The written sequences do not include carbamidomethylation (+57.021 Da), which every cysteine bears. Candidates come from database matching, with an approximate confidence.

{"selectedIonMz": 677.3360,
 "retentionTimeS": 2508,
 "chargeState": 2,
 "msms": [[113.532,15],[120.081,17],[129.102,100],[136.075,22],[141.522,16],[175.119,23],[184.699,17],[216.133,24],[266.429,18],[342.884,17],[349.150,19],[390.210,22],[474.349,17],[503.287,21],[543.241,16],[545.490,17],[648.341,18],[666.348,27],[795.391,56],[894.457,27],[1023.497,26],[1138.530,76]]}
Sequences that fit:
#1 SKDEVEYLTNR, 99%
Chemical formula: C57H92N16O22 | Monoisotopic mass: 1352.6572 Da | Bonds covered: 8 of 10 | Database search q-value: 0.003 | Protein match: Malate dehydrogenase (AXG93_3384s1160, A0A176WH29) | Protein positions: 233-243 | Termini: one end was not made by the enzyme | Order not shown by the fragments: S1-K2, T9-N10
Explained peaks:
1138.530  y9
795.391  y6
666.348  y5
894.457  y7
1023.497  y8
216.133  b2
175.119  y1
390.210  y3
136.075  imm(Y)
503.287  y4
648.341  y5-H2O

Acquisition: Species: Marchantia polymorpha. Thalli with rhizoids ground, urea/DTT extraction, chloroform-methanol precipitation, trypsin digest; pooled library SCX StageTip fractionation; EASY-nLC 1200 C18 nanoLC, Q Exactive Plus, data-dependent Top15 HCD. Proteolysis was carried out with trypsin. The measurements used Q Exactive Plus as the mass spectrometer and HCD for fragmentation.